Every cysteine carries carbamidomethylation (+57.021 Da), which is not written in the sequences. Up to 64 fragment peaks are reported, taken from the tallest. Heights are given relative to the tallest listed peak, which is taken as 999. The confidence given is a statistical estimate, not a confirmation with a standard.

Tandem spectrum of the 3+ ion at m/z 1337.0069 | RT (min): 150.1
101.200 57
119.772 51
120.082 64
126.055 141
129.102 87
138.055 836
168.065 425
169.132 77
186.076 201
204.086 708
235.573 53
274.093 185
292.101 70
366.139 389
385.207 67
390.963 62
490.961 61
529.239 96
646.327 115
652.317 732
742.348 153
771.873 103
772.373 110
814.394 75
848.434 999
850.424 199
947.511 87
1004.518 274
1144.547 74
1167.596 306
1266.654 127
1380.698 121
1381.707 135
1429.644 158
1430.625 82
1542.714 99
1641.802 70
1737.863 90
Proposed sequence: [Formyl]-WKGENVATTEVADIVGLVDFVEEVNVYGVPVPGHEGR
Assignment confidence: 35%
Neutral mass: 4007.999 Da
Explained peaks: 848.434 [y8], 652.317 [y6], 1167.596 [y11], 1004.518 [y10], 1429.644 [b13], 742.348 [b6], 1381.707 [y13+i], 1266.654 [y12], 1380.698 [y13], 772.373 [b14^2+i], 771.873 [b14^2], 1542.714 [b14], 529.239 [b4], 1737.863 [y16], 947.511 [y9], 1144.547 [b10], 1641.802 [b15], 385.207 [internal DIVG], 120.082 [imm F]

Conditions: Species of origin: Mus musculus. Conditions of this sample: genotype: wild type; material: kidney; extract: integral membrane fraction (carbonate-extracted); time: adult. Enzyme used for proteolysis: trypsin.